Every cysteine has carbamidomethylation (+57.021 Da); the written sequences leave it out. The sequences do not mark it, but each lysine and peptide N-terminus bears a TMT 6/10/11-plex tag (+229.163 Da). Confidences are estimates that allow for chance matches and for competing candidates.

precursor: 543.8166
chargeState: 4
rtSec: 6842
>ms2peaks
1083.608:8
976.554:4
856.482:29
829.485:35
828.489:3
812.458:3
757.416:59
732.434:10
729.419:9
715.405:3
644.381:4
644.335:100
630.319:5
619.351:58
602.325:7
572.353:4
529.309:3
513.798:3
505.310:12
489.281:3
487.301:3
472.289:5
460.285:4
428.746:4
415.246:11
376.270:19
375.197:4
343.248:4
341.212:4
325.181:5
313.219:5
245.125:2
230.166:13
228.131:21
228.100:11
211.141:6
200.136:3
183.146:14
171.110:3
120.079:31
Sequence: IEGDLVLGGLFPINEK (0.99)
Share of listed intensity explained: 92% | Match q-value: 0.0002 | Measured neutral mass: 2171.237 Da
Ions assigned:
644.34	b4
757.42	b5
619.35	y3
829.49	y5
120.08	immonium F
856.48	b6
228.13	int IN
376.27	y1
183.15	int PI-CO
230.17	whole tag
505.31	y2
415.25	y5++
732.43	y4
729.42	a5
1083.61	b9
602.33	y3-NH3
211.14	int PI
325.18	int PIN
472.29	b2
976.55	y6
343.25	b1
375.20	int GGLF
341.21	int LGGL
715.41	y4-NH3
812.46	y5-NH3
828.49	a6
171.11	int LG
487.30	y2-H2O
200.14	int IN-CO
529.31	b3
245.13	int FP

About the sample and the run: Material from Mus musculus was analysed. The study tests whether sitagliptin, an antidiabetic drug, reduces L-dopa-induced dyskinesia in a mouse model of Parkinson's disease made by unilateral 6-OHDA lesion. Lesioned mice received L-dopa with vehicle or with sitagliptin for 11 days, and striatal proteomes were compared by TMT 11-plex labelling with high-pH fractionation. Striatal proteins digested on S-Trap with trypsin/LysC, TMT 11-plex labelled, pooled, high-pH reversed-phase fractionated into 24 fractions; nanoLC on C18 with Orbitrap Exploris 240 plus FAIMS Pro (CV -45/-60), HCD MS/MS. Experimental condition: run type: fraction series; material: striatum; mixed conditions: vehicle + L-dopa and sitagliptin + L-dopa; fraction: fraction 11. The protein sample was treated with trypsin for digestion. Instrument used: Orbitrap Exploris 240. Fragmentation used: HCD.